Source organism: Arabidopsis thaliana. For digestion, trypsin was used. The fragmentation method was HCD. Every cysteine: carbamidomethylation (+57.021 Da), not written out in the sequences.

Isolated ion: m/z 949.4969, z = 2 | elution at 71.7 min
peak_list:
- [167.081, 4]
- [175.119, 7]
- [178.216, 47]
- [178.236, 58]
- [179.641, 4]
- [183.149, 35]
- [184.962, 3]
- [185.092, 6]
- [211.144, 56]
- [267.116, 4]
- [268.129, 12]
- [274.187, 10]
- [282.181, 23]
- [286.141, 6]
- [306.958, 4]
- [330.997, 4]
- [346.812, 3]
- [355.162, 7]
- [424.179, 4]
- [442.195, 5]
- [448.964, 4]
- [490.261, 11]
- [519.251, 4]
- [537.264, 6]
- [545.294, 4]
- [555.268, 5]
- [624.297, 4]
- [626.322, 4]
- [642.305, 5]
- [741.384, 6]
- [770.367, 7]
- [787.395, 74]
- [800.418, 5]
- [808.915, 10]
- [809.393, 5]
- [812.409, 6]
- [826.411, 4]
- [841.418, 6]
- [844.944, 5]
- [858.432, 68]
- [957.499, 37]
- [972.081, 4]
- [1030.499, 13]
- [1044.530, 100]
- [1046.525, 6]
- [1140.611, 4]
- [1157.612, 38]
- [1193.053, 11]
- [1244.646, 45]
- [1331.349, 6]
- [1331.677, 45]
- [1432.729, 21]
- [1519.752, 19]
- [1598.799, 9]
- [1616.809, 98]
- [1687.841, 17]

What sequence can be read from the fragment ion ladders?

At charge 2+, a precursor m/z of 949.4969 gives a neutral mass of 1896.979 Da.

y series, C-terminal end first, starting from the mass of water plus a proton (19.018):
y1 175.119: +156.101 = R
y2 274.187: +99.068 = V
y4 490.261: +216.074 = a gap consistent with D + T, or E + S
y? 787.395: +297.134 = a gap, left open
y? 858.432: +71.037 = A
y? 957.499: +99.067 = V
y? 1044.530: +87.031 = S
y? 1157.612: +113.082 = L/I
y? 1244.646: +87.034 = S
y? 1331.677: +87.031 = S
y? 1432.729: +101.052 = T
y? 1519.752: +87.023 = S
y? 1616.809: +97.057 = P
y? 1687.841: +71.032 = A
From the end of the y ladder to the whole peptide (MH+): 210.15 = a gap consistent with L/I + P

Here is the b series, read from the N-terminus and starting from a proton (1.007):
b2 211.144: +210.137 = a gap consistent with L/I + P
b3 282.181: +71.037 = A
b? 741.384: +459.203 = a gap, left open

Reading, N- to C-terminus: {210.137}APSTSSLSVA{297.134}{216.074}VR (unresolved stretches are given as masses). Read L as L or I.

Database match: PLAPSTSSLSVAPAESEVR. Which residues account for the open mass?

PL weighs 210.137, for the gap of 210.137.
PAE weighs 297.132, for the gap of 297.134.
SE weighs 216.075, for the gap of 216.074.
Its calculated mass is 1896.979 Da, and the precursor gives 1896.979.

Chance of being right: 98%
Assignments: 175.119 -> y1+, 274.187 -> y2+, 490.261 -> y4+, 787.395 -> y7+, 858.432 -> y8+, 957.499 -> y9+, 1044.530 -> y10+, 1157.612 -> y11+, 1244.646 -> y12+, 1331.677 -> y13+, 1432.729 -> y14+, 1519.752 -> y15+, 1616.809 -> y16+, 808.915 -> y16++, 1687.841 -> y17+, 211.144 -> b2+, 282.181 -> b3+, 741.384 -> b8+, 770.367 -> y7-NH3+, 1598.799 -> y16-H2O+, 183.149 -> a2+, 167.081 -> internal PS-H2O, 185.092 -> internal PS, 268.129 -> internal PST-H2O, 286.141 -> internal PST